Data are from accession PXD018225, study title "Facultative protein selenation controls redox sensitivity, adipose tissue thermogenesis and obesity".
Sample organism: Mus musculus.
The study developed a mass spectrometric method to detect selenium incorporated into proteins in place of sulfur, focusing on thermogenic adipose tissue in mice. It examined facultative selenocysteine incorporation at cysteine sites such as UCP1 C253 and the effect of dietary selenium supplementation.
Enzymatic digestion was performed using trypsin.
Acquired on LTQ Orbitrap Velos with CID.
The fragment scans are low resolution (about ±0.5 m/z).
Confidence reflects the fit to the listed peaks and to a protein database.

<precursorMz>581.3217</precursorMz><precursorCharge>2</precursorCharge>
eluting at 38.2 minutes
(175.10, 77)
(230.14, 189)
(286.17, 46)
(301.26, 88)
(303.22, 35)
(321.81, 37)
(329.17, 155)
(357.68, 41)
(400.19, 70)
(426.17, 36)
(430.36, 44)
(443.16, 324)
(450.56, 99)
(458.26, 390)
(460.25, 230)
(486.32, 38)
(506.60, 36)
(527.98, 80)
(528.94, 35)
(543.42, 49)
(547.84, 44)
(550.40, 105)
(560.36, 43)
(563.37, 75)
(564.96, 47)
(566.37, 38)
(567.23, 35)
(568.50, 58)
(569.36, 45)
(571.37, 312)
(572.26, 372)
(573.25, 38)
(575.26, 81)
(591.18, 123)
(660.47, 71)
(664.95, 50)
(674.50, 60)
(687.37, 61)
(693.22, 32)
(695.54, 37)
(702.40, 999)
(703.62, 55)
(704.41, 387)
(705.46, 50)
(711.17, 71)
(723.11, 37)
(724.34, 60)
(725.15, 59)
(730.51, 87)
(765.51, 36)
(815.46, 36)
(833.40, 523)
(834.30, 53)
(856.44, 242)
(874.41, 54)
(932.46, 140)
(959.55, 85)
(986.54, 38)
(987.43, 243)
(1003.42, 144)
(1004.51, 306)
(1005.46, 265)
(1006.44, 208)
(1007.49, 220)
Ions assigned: 175.10 -> y1 +R; 460.25 -> y4 +PGM; 591.18 -> y5 +M; 704.41 -> y6 +L; 833.40 -> y7 +E; 329.17 -> b1 +[+229.1629]-V; 458.26 -> b2 +E; 571.37 -> b3 +L; 702.40 -> b4 +M; 856.44 -> b6 +PG; 987.43 -> b7 +M; 443.16 -> y4-NH3; 687.37 -> y6-NH3; 815.46 -> y7-H2O; 301.26 -> a1; 430.36 -> a2; 543.42 -> a3; 959.55 -> a7; 572.26 -> precursor-H2O^2; 705.46 -> y6 13C; 834.30 -> y7 13C
Best match: [+229.1629]-VELMPGMR, firm
Elemental formula: C47[13C]4H89N12[15N]O13S2
Calculated monoisotopic mass: 1160.6249 Da
Precursor error: +3.4 ppm
Bonds covered: 6 of 7
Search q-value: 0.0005
Source protein: Protein flightless-1 homolog (Flii, Q9JJ28)
Position in protein: 757-764
Protein's organism: Mus musculus
Measured neutral mass: 1160.629 Da